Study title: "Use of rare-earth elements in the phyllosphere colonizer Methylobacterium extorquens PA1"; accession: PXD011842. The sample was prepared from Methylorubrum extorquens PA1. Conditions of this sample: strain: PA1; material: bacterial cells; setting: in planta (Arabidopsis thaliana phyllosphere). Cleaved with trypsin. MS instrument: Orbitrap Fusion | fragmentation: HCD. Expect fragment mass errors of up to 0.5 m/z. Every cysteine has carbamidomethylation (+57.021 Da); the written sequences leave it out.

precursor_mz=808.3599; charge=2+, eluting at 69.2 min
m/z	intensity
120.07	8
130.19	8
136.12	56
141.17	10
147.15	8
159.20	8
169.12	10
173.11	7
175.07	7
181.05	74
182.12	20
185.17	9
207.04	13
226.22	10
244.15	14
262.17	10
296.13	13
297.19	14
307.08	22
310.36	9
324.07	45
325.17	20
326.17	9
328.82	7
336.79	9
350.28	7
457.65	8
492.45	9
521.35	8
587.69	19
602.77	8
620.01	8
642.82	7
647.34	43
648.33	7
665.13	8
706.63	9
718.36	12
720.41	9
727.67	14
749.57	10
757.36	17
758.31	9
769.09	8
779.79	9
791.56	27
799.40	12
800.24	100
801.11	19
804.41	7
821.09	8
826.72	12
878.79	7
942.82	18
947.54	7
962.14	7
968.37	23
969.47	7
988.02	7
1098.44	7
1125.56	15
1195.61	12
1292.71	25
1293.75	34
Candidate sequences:
1) YCPAGVYEWVEDK, probability 99%
Chemical formula: C74H102N16O23S | Calculated monoisotopic mass: 1614.7024 Da | Share of listed intensity explained: 29% | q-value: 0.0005
Assigned peaks: precursor-NH3 2+ = 800.24 | b2 = 324.07 | y11 = 1292.71 | y7 = 968.37 | y2-H2O = 244.15 | a2 = 296.13 | precursor-H2O 2+ = 799.40 | y10 = 1195.61 | y2 = 262.17 | immonium W = 159.20 | y1 = 147.15 | a5 = 521.35 | y7 M+1 = 969.47 | a9 = 1098.44